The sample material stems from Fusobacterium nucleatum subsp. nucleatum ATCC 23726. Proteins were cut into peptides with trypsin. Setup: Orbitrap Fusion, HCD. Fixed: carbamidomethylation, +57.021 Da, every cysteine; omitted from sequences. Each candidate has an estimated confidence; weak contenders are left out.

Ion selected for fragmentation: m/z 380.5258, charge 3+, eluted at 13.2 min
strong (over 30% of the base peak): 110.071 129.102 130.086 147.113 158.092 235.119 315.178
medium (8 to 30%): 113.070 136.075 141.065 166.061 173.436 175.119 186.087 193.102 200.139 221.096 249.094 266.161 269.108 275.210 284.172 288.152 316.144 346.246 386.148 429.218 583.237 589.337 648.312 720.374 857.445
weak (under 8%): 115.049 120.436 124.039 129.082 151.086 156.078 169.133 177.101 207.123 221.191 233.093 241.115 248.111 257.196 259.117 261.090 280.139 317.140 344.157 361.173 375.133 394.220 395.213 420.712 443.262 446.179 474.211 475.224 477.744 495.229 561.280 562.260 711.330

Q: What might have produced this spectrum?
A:
1. NAPHMENAKK	99%

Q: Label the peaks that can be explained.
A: {"147.11": "y1+ +K", "275.21": "y2+ +K", "346.25": "y3+ +A", "589.34": "y5+ +EN", "720.37": "y6+ +M", "857.45": "y7+ +H", "429.22": "y7++", "477.74": "y8++ +P", "186.09": "b2+ +NA", "129.10": "y1-H2O+", "130.09": "y1-NH3+", "257.20": "y2-H2O+", "443.26": "y4-NH3+", "420.71": "y7-NH3++", "158.09": "a2+", "375.13": "int(MEN)", "110.07": "H immonium"}